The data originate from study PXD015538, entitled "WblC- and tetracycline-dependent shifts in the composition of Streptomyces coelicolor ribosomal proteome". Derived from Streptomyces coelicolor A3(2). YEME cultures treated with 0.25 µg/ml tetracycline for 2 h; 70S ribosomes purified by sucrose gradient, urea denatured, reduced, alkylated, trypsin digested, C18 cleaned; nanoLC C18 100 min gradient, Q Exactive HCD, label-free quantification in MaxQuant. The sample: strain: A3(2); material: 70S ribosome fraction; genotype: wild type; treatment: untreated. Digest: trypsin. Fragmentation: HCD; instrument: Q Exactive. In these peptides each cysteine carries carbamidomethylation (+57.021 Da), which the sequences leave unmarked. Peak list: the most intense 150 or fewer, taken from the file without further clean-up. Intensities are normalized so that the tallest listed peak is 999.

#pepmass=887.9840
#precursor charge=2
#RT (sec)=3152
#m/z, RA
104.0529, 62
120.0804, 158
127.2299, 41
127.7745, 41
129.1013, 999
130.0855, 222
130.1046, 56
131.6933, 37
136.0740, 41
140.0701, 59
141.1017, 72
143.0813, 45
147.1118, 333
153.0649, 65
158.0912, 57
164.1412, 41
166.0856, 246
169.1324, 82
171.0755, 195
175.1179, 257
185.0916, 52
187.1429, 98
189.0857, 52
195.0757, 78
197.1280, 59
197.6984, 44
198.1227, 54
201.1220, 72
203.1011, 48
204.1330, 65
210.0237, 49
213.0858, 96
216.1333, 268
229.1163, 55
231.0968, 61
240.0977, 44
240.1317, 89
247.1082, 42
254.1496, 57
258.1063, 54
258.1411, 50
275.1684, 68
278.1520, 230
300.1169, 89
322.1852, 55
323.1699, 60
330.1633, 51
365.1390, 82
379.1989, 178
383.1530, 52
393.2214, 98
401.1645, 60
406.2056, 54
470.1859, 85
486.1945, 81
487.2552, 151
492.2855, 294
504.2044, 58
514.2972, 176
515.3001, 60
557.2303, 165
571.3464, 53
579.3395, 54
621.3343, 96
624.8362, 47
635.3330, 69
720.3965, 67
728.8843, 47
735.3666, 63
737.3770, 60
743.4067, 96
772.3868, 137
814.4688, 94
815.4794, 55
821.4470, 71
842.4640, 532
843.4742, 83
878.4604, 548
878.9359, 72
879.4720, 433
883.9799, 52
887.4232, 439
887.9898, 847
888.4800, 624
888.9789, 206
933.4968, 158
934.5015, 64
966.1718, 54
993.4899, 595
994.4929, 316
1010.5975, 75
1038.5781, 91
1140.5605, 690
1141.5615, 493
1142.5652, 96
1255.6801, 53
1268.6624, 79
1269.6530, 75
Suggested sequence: LSGLRDTVPVGSTLTMK [near certain]
Modifications: none | Error: -7.0 ppm | Cleavages seen: 10 of 16 | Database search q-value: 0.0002 | Precursor neutral mass: 1773.953 Da | Order taken from the database: L1-S2, L4-R5, D6-T7, P9-V10, G11-T13
Ions assigned:
104.0529,immonium M
129.1013,y1-18
130.0855,y1-17
130.1046,y1-18 iso1
147.1118,y1
201.1220,b2
240.1317,b3-18
254.1496,int PVG
258.1411,b3
278.1520,y2
379.1989,y3
492.2855,y4
624.8362,y12(2+)
737.3770,y7
743.4067,b7
814.4688,a8
815.4794,a8 iso1
842.4640,b8
843.4742,b8 iso1
887.9898,prec(2+)
933.4968,y9
934.5015,y9 iso1
1010.5975,a10
1038.5781,b10
Likely interfering peptide: ETSTSKFDGTVEVAFR, charge 2, m/z 887.43; its peaks: y1 175.1179, b2 231.0968, y2 322.1852, y3 393.2214, y5 621.3343, y6 720.3965, y7 821.4470, y9 993.4899, y10 1140.5605, y11 1268.6624